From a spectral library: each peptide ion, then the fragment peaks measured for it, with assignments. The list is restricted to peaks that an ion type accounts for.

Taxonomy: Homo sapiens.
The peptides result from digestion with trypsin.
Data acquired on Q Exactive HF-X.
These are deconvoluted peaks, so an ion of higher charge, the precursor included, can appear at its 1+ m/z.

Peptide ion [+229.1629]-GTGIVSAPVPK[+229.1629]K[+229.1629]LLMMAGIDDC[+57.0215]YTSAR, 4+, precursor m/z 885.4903
3538.953 ... 100 precursor / 2528.352 ... 56 y18 / 230.171 ... 52 cleaved tag / 558.347 ... 32 b4
2049.349 ... 27 b14 / 815.486 ... 27 b7 / 757.333 ... 24 y6 / 744.448 ... 24 b6
175.120 ... 23 y1 / 2180.393 ... 23 b15 / 726.437 ... 23 b6-H2O / 657.416 ... 19 b5
2724.473 ... 19 y20 / 1936.265 ... 17 b13 / 2439.489 ... 16 b18 / 872.360 ... 16 y7
136.076 ... 14 immonium Y / 2311.431 ... 13 b16 / 797.475 ... 12 b7-H2O / 445.262 ... 12 b3
2782.632 ... 12 b21 / 2382.468 ... 11 b17 / 1157.494 ... 10 y10 / 1823.184 ... 10 b12
1228.530 ... 10 y11 / 530.352 ... 9 a4 / 1011.608 ... 9 b9 / 1490.613 ... 9 y13
1359.571 ... 8 y12 / 987.387 ... 7 y8 / 1908.267 ... 6 a13 / 2021.355 ... 6 a14
2882.547 ... 6 y22 / 169.098 ... 6 internal-AP / 2667.604 ... 5 b20 / 287.194 ... 5 b1
1038.747 ... 5 internal-PK[+229.1629]K[+229.1629]LL / 3364.818 ... 5 b26 / 1603.700 ... 5 y14 / 1169.788 ... 4 internal-PK[+229.1629]K[+229.1629]LLM
434.237 ... 4 y4 / 388.241 ... 4 b2 / 158.093 ... 4 y1-NH3 / 333.189 ... 4 y3
2152.393 ... 4 a15
ID confidence: 99%

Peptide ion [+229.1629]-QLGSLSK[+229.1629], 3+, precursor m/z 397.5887
463.309 ... 100 y2 / 358.230 ... 75 b1 / 230.171 ... 52 cleaved tag / 376.277 ... 49 y1
615.368 ... 32 b4 / 597.357 ... 23 b4-H2O / 471.314 ... 23 b2 / 587.373 ... 19 a4
330.235 ... 15 a1 / 173.129 ... 8 internal-SL-CO / 576.393 ... 7 y3 / 443.319 ... 6 a2
445.298 ... 3 y2-H2O / 663.425 ... 3 y4 / 232.158 ... 2 y2++ / 201.124 ... 2 internal-SL
558.384 ... 2 y3-H2O
ID confidence: 99%

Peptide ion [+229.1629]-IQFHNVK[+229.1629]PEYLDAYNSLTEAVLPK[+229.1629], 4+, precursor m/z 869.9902
473.330 ... 100 y2 / 1943.086 ... 54 b12 / 2014.123 ... 47 b13 / 1325.813 ... 40 b7
2291.229 ... 24 b15 / 230.171 ... 23 cleaved tag / 376.277 ... 22 y1 / 2360.250 ... 21 b16-H2O
586.414 ... 19 y3 / 2177.187 ... 18 b14 / 2378.262 ... 15 b16 / 136.076 ... 13 immonium Y
1714.973 ... 12 b10 / 1828.058 ... 11 b11 / 1551.909 ... 10 b9 / 2149.191 ... 10 a14
685.483 ... 7 y4 / 120.081 ... 6 immonium F / 231.098 ... 6 internal-TE / 302.135 ... 6 internal-TEA
755.444 ... 6 b4 / 471.318 ... 5 b2 / 2574.381 ... 5 b18-H2O / 968.554 ... 5 b6
237.169 ... 5 y2++ / 1686.980 ... 5 a10 / 343.255 ... 4 b1 / 110.071 ... 4 immonium H
618.383 ... 4 b3 / 756.521 ... 4 y5 / 2350.267 ... 4 a16 / 202.083 ... 3 internal-NS
1926.062 ... 3 y15 / 727.447 ... 3 a4 / 1297.819 ... 3 a7 / 2273.219 ... 3 b15-H2O
1986.129 ... 3 a13 / 315.260 ... 2 a1 / 618.279 ... 2 internal-PEYLD / 201.087 ... 2 internal-EA
986.613 ... 2 y7 / 2473.330 ... 2 b17-H2O / 278.115 ... 2 internal-YN / 1800.062 ... 2 a11
203.103 ... 2 internal-TE-CO / 568.403 ... 2 y3-H2O / 455.321 ... 2 y2-H2O / 885.564 ... 2 y6
300.156 ... 2 internal-LDA / 940.560 ... 2 a6 / 390.167 ... 2 internal-PEY / 227.103 ... 2 internal-PE
ID confidence: 99%